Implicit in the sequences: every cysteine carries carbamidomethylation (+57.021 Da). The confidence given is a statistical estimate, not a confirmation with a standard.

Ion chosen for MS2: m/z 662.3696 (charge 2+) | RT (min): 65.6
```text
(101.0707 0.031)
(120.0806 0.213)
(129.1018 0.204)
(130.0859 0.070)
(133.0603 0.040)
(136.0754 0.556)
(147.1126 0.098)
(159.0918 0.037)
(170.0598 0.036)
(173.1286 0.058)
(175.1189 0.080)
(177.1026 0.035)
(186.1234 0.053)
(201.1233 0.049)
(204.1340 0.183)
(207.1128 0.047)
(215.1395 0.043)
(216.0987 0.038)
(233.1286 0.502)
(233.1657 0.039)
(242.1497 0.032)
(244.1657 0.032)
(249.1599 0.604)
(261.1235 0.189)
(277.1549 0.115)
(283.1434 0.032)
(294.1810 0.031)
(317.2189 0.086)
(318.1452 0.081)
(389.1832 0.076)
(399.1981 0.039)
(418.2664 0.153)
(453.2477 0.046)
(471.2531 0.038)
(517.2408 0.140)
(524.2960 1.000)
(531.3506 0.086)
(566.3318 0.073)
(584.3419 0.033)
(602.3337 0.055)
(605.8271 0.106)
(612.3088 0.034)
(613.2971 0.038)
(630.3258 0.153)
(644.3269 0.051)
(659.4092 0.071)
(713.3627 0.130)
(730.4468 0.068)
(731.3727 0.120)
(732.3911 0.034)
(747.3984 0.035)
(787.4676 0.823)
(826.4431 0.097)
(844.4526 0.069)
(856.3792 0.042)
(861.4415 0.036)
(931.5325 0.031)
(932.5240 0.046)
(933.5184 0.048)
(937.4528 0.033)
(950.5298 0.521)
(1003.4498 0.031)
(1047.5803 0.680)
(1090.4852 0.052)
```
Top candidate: IYPYGAQITIGK - 99%
Mods: none; Formula: C63H98N14O17; Mass error: +0.9 ppm; Matched intensity: 78%; Bond coverage: 11 of 11; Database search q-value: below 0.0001; From protein: S1 motif domain-containing protein (KIW84_065128, A0A9D4WEK3); Location: 403-414
Peak labels: y1 147.1126 | y2 204.1340 | y3 317.2189 | y4 418.2664 | y5 531.3506 | y6 659.4092 | y7 730.4468 | y8 787.4676 | y9 950.5298 | y10 1047.5803 | y10^2 524.2960 | y11^2 605.8271 | b2 277.1549 | y1-18 129.1018 | y1-17 130.0859 | y2-18 186.1234 | y9-18 932.5240 | a2 249.1599 | int. IT 215.1395 | int. YP-28 233.1286 | int. QI 242.1497 | int. YP 261.1235 | int. PYG 318.1452 | int. PYGA 389.1832 | int. PYGAQ 517.2408 | int. PYGAQI 630.3258 | Imm-Q 101.0707 | Imm-Y 136.0754

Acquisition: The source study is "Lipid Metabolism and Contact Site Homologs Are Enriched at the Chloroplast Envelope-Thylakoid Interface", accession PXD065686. The biological material was derived from Lathyrus oleraceus. Conditions of this sample: material: chloroplast membrane fraction; extract: sucrose gradient membrane fraction, in-gel tryptic digest. Digestion: trypsin. Analysis was carried out on Orbitrap Eclipse.